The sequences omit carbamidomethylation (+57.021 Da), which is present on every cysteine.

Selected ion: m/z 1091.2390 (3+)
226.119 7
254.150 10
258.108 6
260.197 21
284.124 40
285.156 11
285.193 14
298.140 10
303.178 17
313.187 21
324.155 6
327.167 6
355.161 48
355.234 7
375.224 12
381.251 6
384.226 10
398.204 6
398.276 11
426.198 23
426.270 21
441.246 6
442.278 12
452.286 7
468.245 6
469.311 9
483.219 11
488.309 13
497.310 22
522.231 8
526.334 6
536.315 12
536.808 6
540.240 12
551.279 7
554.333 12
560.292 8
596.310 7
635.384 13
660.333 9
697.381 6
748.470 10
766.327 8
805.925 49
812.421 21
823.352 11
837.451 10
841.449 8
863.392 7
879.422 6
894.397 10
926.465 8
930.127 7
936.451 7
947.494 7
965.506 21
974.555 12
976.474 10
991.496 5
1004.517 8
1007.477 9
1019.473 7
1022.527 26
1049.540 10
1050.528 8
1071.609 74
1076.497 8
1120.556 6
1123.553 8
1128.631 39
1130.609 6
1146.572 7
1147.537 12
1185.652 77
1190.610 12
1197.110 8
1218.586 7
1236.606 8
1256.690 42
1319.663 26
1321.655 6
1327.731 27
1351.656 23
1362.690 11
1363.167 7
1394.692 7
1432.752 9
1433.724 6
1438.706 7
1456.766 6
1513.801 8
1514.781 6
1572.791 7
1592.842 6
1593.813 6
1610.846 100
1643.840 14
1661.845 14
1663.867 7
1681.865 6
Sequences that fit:
  AAGLLAGPADGAGPAELGTAPGEAAGGPPELFLDLK 90%
Mods: none
Chemical formula: C146H231N37O48
Theoretical neutral mass: 3270.6772 Da
Precursor error: +5.5 ppm
Share of listed intensity explained: 70%
Cleavages seen: 25 of 35
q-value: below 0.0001
Protein match: Orotidine 5'-phosphate decarboxylase (pyrF, Q0RF82)
Residues: 62-97
Observed mass: 3270.695 Da
Fragment assignments:
m/z 1610.846: y16
m/z 1185.652: y11
m/z 1071.609: y9
m/z 805.925: y16²⁺
m/z 355.161: internal GPAE
m/z 1256.690: y12
m/z 284.124: internal PAD
m/z 1128.631: y10
m/z 1327.731: y13
m/z 1319.663: b16
m/z 1022.527: b13
m/z 426.198: internal PGEAA
m/z 497.310: b6
m/z 426.270: b5
m/z 965.506: b12
m/z 260.197: y2
m/z 313.187: b4
m/z 1643.840: b20-H2O
m/z 1661.845: b20
m/z 285.193: a4
m/z 635.384: y5
m/z 488.309: y4
m/z 536.315: y9²⁺
m/z 375.224: y3
m/z 554.333: b7
m/z 974.555: y8
m/z 1190.610: b15
m/z 483.219: internal PGEAAG
m/z 398.276: a5
m/z 837.451: b10
m/z 748.470: y6
m/z 298.140: internal PAE
m/z 469.311: a6
m/z 1432.752: b17
m/z 1004.517: b13-H2O
m/z 1513.801: y15
m/z 841.449: y17²⁺
m/z 355.234: internal AGLL
m/z 226.119: internal AGP
m/z 1572.791: b19-H2O
m/z 947.494: b12-H2O
m/z 1663.867: y17-H2O
m/z 1592.842: y16-H2O
m/z 324.155: internal PPE
m/z 327.167: internal GTAP
m/z 1593.813: y16-NH3
m/z 526.334: a7
m/z 1456.766: y14
m/z 258.108: internal GEA
m/z 1681.865: y17
m/z 468.245: internal PAELG

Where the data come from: Taxonomy: Frankia alni ACN14a. Recorded for this sample: strain: ACN14a. For digestion, trypsin was used. Acquisition was done on Q Exactive.